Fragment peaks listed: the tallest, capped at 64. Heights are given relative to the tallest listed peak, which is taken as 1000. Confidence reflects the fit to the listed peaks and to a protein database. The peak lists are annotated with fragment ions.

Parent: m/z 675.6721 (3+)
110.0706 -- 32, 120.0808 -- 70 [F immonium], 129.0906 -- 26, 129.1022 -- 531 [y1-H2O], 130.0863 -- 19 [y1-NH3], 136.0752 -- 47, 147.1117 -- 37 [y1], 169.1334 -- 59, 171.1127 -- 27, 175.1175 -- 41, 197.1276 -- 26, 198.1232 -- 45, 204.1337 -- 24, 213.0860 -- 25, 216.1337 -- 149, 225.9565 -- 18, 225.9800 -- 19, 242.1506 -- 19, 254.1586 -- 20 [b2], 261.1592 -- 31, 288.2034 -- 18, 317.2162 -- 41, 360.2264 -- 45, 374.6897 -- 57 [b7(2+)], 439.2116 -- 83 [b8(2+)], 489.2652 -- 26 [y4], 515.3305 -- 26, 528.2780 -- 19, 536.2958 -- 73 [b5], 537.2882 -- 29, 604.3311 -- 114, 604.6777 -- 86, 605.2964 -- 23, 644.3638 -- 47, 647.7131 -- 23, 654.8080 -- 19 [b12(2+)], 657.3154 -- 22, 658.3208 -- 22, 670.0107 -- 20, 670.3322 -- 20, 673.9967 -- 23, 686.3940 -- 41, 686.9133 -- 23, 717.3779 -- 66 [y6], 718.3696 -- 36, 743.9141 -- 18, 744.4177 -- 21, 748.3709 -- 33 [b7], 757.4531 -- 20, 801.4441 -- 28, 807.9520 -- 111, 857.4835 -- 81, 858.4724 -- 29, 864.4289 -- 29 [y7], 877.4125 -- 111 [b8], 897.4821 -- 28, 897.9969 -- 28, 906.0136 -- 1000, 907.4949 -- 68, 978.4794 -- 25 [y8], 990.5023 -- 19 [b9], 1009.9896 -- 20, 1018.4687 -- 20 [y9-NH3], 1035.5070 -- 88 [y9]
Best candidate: PRPANPDEIGNFIDDNLK, very high
PTMs: none | Formula: C88H137N25O30 | Calculated monoisotopic mass: 2023.9963 Da | Cleavages seen: 10 of 17 | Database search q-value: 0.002 | Residues whose order the peaks leave open: P1-R2, P3-N5, P6-D7, I13-D14, D15-L17

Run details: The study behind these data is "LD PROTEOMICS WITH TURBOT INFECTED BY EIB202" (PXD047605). The biological material was derived from Scophthalmus maximus. Conditions of this sample: material: liver lipid droplets; time: 48 hours post-injection; treatment: PBS injection (control). Enzyme: trypsin. Instrument: Q Exactive HF; fragmentation: HCD.